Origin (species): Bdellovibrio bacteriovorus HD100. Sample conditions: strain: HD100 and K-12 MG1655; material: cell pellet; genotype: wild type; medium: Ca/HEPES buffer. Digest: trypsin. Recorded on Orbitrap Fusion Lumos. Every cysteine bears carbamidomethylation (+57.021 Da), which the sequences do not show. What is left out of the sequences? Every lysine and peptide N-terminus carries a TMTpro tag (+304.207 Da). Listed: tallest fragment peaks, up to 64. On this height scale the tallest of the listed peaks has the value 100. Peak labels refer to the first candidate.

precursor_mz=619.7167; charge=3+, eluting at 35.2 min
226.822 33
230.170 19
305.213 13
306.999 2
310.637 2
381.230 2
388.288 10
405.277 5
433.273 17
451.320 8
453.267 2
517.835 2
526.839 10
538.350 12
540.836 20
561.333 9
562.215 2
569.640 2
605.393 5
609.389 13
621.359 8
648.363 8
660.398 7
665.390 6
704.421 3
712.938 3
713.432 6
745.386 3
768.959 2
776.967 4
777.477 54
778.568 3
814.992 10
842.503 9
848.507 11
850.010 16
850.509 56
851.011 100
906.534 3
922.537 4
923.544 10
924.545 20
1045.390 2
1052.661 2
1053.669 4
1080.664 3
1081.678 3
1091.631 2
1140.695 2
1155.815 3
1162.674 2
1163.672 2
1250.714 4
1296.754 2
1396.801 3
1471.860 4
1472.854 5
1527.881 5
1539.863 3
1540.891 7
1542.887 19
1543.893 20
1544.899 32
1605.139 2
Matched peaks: 451.32 -> y1; 538.35 -> y2; 609.39 -> y3; 777.48 -> y5; 605.39 -> y6++; 712.94 -> y8++; 433.27 -> b1; 561.33 -> b2; 648.36 -> b3; 1080.66 -> b4; 540.84 -> b4++; 660.40 -> b7++; 704.42 -> y8-NH3++; 405.28 -> a1; 305.21 -> intact tag
Interpretation: QQSKPAASK 0.99
Modified residues: only the fixed ones | Calculated monoisotopic mass: 1856.1301 Da | Precursor mass error: -1.0 ppm | Share of listed intensity explained: 27% | Backbone bonds with an ion: 7 of 8 | Protein: AMIN domain-containing protein (Bd3169, Q6MII8) | Observed mass: 1856.128 Da